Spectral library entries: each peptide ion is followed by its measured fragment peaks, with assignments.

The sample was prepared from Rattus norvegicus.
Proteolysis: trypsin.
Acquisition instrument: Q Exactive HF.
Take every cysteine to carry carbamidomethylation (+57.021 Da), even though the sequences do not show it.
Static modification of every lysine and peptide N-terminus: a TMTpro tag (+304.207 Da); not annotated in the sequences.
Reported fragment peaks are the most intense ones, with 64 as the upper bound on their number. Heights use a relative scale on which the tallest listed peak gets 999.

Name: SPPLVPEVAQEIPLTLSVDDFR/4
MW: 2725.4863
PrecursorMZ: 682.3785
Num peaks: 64
120.081 356 F immonium
136.076 109
183.149 200
199.108 96
211.144 122
227.103 300
231.156 114
240.098 119
243.134 147
258.108 194
293.680 105
294.181 124
305.214 97 tag ion
322.187 470 y(2)
325.187 107
326.171 271 int VPE
329.145 86 int AQE
348.257 156
371.192 186 int QEI
392.246 504 b(1)
397.208 134 int PEVA
407.265 120 int PPLV
418.299 104
429.781 88
437.215 101 y(3)
451.320 312
507.338 191
508.341 732
525.267 132 int PEVAQ
569.315 135
620.422 96
621.425 334
633.390 195
651.309 135 y(5)
654.310 380 int PEVAQE
654.405 86
671.441 160 a(4)
680.394 366
699.436 955 b(4)
734.510 216
738.342 456 y(6)
745.470 149
746.472 908
767.393 252
770.509 95 a(5)
777.447 291
798.504 911 b(5)
833.578 126
851.425 221 y(7)
858.554 110
859.557 725
890.530 152
952.473 406 y(8)
986.482 111
988.599 526
1004.571 165
1065.558 138 y(9)
1116.657 414
1144.599 161 y(10)-H2O
1162.610 999 y(10)
1215.726 425
2045.994 112
2566.332 88
2569.340 88
ID confidence: 0.99

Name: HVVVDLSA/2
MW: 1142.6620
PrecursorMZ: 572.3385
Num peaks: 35
110.071 27 H immonium
159.076 18 y(2)-H2O
171.149 40 int VV-CO
173.128 17 int LS-CO
177.087 135 y(2)
199.144 39 int VV
201.123 86 int LS
207.643 33
215.102 33 int VD
221.640 151
229.118 23 int DL
230.170 13
270.673 10
290.171 11 y(3)
298.139 12 int DLS-H2O
305.213 31 tag ion
314.171 57 int VVD
316.150 20 int DLS
323.225 30
328.186 12 int VDL
414.278 58 a(1)
427.255 10 int VVDL
441.269 19
442.273 673 b(1)
451.320 13
513.346 115 a(2)
541.341 999 b(2)
612.415 219 a(3)
640.409 655 b(3)
680.390 10
711.483 46 a(4)
739.478 155 b(4)
854.504 873 b(5)
1553.950 12
1557.961 20
ID confidence: 0.99

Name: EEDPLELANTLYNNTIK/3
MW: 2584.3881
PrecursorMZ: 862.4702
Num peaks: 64
110.071 49
120.081 23
136.076 117 Y immonium
198.087 45 int NT-H2O
215.139 23 int TL
216.098 76 int NT
230.170 45
233.180 31
269.124 47 int ANT-H2O
278.113 26 int YN
287.135 32 int ANT
305.214 60 tag ion
340.187 80 int PLE
382.209 32
388.288 33
434.257 40 b(1)
451.320 488 y(1)
491.294 41
563.300 46 b(2)
564.404 255 y(2)
647.442 23 y(3)-H2O
660.317 33 b(3)-H2O
662.370 22
663.338 21
664.344 52
665.452 157 y(3)
678.327 662 b(3)
735.382 33
762.469 49 y(4)-NH3
775.379 369 b(4)
775.452 33
779.495 140 y(4)
782.470 28
791.401 38
792.404 225
835.446 150
860.473 54 a(5)
876.512 86 y(5)-NH3
888.464 404 b(5)
888.535 30
893.537 198 y(5)
943.615 21
991.479 53
999.495 28 b(6)-H2O
1017.506 999 b(6)
1022.553 21
1039.576 109 y(6)-NH3
1056.601 200 y(6)
1112.582 23 b(7)-H2O
1130.590 342 b(7)
1152.660 25 y(7)-NH3
1153.542 37
1169.685 45 y(7)
1201.627 249 b(8)
1207.576 21
1283.682 25
1315.671 55 b(9)
1372.693 48
1398.707 283 b(10)-H2O
1416.718 186 b(10)
1484.785 76
1564.906 24
1567.922 30
1725.050 129
ID confidence: 0.99